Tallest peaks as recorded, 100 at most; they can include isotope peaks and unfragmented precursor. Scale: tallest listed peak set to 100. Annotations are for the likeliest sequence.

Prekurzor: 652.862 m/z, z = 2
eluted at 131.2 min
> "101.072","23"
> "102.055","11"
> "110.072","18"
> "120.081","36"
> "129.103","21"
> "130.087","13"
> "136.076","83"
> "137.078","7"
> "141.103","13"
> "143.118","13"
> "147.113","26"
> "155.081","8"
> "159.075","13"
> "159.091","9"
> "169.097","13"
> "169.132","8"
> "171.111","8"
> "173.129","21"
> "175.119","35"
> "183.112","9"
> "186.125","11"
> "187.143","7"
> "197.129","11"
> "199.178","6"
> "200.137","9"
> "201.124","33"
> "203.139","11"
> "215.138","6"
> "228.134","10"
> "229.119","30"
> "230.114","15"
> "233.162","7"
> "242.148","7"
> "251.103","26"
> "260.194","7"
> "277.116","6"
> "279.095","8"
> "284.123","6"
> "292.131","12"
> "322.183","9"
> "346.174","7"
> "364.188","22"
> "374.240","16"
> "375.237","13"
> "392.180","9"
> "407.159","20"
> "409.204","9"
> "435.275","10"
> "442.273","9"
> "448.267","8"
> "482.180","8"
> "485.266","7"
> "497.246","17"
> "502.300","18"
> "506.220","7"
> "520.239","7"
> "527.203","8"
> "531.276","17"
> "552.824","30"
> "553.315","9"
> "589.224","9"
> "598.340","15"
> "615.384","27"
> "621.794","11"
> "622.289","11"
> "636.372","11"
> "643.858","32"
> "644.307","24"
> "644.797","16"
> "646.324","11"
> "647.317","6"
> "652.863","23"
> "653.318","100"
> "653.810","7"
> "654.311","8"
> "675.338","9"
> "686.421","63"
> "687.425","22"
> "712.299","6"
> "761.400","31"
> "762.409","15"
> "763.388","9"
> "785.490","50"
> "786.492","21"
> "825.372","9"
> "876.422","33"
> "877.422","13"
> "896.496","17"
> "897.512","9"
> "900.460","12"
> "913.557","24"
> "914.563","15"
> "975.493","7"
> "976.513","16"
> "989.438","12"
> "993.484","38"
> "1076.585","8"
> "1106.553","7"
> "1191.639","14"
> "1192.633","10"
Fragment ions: imm(Y) at 136.08, y6 at 686.42, y7 at 785.49, a2 at 201.12, precursor-H2O++ at 643.86, b2 at 229.12, y5 at 615.38, y1 at 147.11, y8 at 913.56, precursor++ at 652.86, imm(Q) at 101.07, a3 at 364.19, y6 M+1 at 687.43, y1-H2O at 129.10, y7 M+1 at 786.49, int. DYQ at 407.16, y4 at 502.30, y3 at 374.24, y8 M+1 at 914.56, y10 at 1191.64, y1-NH3 at 130.09, y10 M+1 at 1192.63, b3 at 392.18, b4 at 520.24, y2 at 260.19, imm(Y) M+1 at 137.08
Match: LDYQVALQNLK
Assignment confidence: very strong, 99%
Monoisotopic mass: 1303.7136 Da | Bonds covered: 10 of 10 | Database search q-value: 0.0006 | Protein's organism: Gallus gallus | Neutral mass: 1303.709 Da | Stretches of unproven order: none

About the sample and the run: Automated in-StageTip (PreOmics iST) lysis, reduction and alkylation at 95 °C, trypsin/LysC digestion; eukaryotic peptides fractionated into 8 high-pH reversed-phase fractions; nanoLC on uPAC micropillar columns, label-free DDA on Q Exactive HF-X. Proteins were proteolysed with trypsin. Fragmentation method: HCD.